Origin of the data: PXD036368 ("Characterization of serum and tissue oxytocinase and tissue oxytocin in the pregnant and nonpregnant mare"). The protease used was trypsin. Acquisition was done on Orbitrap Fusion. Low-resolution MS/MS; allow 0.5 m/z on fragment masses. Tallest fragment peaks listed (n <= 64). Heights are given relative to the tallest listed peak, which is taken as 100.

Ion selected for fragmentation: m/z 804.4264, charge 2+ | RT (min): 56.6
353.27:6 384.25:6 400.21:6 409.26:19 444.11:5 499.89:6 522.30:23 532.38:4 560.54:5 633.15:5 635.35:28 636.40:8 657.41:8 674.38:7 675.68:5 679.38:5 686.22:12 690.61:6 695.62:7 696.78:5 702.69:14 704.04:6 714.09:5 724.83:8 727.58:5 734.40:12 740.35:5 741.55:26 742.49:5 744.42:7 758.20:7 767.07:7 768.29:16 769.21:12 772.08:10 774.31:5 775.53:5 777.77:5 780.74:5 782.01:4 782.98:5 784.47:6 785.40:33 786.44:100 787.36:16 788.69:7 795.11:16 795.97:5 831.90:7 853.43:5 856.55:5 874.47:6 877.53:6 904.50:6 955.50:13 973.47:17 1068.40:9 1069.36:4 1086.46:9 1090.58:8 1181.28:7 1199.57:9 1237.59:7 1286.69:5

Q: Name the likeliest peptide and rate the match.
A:
- EQLFDAVAVLLSM[Oxidation]R 0.99

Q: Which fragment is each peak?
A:
353.27	b3-H2O
409.26	y3
522.30	y4
633.15	b5
635.35	y5
636.40	y5 iso1
686.22	b6-H2O
734.40	y6
785.40	b7-H2O
786.44	b7-NH3
787.36	b7-NH3 iso1
874.47	b8
904.50	y8
955.50	b9-H2O
973.47	b9
1086.46	b10
1090.58	y10
1199.57	b11
1237.59	y11
1286.69	b12

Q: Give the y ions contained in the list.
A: y3, y4, y5, y6, y8, y10 and y11.

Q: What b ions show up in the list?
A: b5, b8, b9, b10, b11 and b12.

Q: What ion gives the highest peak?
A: Identity of m/z 786.44: b7-NH3 - the first 7 residues (EQLFDAV), charge 1+ after loss of ammonia.